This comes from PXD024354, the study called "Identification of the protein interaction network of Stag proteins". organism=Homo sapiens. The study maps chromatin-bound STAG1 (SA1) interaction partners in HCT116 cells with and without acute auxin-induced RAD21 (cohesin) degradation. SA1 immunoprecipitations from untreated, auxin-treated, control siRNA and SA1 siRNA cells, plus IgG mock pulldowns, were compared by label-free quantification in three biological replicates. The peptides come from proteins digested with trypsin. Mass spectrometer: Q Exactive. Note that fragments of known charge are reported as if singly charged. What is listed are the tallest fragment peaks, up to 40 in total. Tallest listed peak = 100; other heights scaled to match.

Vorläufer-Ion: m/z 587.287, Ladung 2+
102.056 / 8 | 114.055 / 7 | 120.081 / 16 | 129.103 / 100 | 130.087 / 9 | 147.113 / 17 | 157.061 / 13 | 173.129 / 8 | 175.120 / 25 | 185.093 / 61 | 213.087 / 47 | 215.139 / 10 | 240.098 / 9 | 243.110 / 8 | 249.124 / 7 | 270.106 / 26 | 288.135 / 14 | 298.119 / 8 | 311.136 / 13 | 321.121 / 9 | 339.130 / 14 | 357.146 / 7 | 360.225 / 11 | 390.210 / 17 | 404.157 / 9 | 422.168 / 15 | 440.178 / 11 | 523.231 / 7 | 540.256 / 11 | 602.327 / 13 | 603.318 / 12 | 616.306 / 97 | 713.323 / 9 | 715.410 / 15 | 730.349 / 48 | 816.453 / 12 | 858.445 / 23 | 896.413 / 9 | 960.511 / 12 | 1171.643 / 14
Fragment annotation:
ion	m/z
y1	175.120
y3	390.210
y5	616.306
y6	730.349
y7	858.445
y6-NH3	713.323
b2-H2O	298.119
b4-H2O	540.256
a1	102.056
a2	288.135
Interpretation: EWKNPESQR
Posterior probability: 99%
Runners-up: -
Formula: C50H76N16O17; Calculated mass: 1172.5574 Da; Explained intensity: 33%; Protein: WD repeat-containing protein 46 (WDR46, O15213); Residues: 81-89; Taxon: Homo sapiens; Neutral mass: 1172.559 Da